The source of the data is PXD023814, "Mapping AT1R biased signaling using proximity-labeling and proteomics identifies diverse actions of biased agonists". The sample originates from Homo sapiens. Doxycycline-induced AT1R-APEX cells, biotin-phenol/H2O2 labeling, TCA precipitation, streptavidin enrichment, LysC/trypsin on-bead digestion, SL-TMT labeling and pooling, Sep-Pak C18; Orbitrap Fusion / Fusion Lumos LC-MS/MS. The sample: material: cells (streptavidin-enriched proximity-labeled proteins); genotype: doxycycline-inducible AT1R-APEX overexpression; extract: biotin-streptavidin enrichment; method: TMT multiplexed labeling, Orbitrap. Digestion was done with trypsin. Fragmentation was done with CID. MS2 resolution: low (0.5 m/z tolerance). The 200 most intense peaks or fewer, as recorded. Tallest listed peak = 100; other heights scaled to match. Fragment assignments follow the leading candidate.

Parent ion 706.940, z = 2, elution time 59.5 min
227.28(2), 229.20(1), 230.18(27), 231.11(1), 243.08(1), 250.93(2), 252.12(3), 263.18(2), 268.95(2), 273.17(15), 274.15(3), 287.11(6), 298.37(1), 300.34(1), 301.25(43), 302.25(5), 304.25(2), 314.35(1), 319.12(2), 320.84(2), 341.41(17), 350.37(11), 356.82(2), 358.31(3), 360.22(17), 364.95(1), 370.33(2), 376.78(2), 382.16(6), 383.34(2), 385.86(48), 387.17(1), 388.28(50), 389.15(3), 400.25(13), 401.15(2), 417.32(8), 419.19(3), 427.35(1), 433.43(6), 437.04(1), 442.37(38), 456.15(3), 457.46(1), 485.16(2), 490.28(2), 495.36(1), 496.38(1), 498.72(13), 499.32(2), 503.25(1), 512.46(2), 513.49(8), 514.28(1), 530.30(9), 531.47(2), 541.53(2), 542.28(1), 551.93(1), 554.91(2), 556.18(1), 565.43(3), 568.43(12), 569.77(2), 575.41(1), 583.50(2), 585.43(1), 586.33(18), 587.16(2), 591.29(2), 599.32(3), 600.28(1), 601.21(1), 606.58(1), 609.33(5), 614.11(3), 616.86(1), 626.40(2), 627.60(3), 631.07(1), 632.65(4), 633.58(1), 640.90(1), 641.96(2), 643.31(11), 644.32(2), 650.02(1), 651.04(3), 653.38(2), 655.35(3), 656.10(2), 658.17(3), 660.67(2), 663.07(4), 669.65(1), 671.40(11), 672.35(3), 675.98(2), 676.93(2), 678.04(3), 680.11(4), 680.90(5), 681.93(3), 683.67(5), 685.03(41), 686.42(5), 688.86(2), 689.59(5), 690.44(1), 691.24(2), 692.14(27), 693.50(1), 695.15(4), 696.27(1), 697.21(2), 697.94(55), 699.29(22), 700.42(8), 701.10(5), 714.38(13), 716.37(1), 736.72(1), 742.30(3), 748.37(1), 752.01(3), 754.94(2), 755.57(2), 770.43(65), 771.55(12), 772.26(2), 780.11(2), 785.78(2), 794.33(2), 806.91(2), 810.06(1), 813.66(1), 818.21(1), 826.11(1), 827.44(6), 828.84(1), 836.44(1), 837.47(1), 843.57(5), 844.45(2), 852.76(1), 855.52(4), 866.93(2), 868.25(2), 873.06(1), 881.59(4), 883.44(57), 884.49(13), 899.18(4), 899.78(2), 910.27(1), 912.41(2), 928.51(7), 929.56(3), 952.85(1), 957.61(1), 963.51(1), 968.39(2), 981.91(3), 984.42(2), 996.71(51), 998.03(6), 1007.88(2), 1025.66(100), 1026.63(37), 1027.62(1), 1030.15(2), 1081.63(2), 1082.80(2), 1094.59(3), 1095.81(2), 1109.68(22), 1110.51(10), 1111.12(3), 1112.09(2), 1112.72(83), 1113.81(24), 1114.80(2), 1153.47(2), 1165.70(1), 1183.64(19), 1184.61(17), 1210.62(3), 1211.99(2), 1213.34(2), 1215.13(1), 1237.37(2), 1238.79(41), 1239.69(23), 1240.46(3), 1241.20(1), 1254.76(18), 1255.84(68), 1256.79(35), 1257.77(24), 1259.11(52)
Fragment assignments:
m/z 417.32: y3 +LER
m/z 530.30: y4 +L
m/z 643.31: y5 +L
m/z 714.38: y6 +A
m/z 928.51: y8 +TI
m/z 1025.66: y9 +P
m/z 513.49: y9++
m/z 1112.72: y10 +S
m/z 301.25: b1 +(tmt)-A
m/z 388.28: b2 +S
m/z 586.33: b4 +PT
m/z 770.43: b6 +IA
m/z 883.44: b7 +L
m/z 996.71: b8 +L
m/z 1109.68: b9 +L
m/z 1238.79: b10 +E
m/z 400.25: y3-NH3
m/z 1094.59: y10-H2O
m/z 370.33: b2-H2O
m/z 568.43: b4-H2O
m/z 273.17: a1
m/z 360.22: a2
m/z 697.94: precursor-H2O++
m/z 389.15: b2 isotope
m/z 401.15: y3-NH3 isotope
m/z 531.47: y4 isotope
m/z 587.16: b4 isotope
m/z 644.32: y5 isotope
m/z 771.55: b6 isotope
m/z 884.49: b7 isotope
m/z 929.56: y8 isotope
m/z 1026.63: y9 isotope
m/z 1110.51: b9 isotope
m/z 1113.81: y10 isotope
m/z 1239.69: b10 isotope
Proposed peptide: (tmt)-ASPTIALLLER
ID confidence: 0.99
PTMs: a TMT 6/10/11-plex tag on the N-terminus
Molecular formula: C61[13C]4H114N15[15N]O18
Bonds covered: 10 of 10
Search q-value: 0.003
Precursor neutral mass: 1411.865 Da
Specificity: one end was not made by the enzyme
Order not shown by the fragments: none